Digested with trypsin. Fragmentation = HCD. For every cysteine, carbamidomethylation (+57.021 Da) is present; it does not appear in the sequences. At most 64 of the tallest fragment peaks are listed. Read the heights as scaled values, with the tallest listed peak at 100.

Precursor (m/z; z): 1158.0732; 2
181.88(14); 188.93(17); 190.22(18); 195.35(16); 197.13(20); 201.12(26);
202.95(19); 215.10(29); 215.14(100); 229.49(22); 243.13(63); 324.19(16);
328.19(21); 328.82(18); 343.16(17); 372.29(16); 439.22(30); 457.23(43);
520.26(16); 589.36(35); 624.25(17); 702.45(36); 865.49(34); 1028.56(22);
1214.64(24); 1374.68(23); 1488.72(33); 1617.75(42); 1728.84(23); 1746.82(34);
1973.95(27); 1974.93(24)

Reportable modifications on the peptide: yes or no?
No, nothing to report.

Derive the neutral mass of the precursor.
Mass (neutral) 2314.132 Da, computed as (m/z − 1.00728) × 2.

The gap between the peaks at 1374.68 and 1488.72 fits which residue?
Taking the difference yields 114.04, in agreement with asparagine (N), residue mass 114.04.

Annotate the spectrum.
{"589.36": "y5", "702.45": "y6", "865.49": "y7", "1028.56": "y8", "1214.64": "y9", "1374.68": "y10", "1488.72": "y11", "1617.75": "y12", "1973.95": "y15", "243.13": "b2", "457.23": "b4", "324.19": "b3-H2O", "439.22": "b4-H2O", "215.14": "a2", "201.12": "int(LS)", "215.10": "int(VD)", "328.19": "int(IVD)"}

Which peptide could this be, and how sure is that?
EIVDLQENCWYYLSEILK - firm

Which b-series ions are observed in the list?
b2 and b4.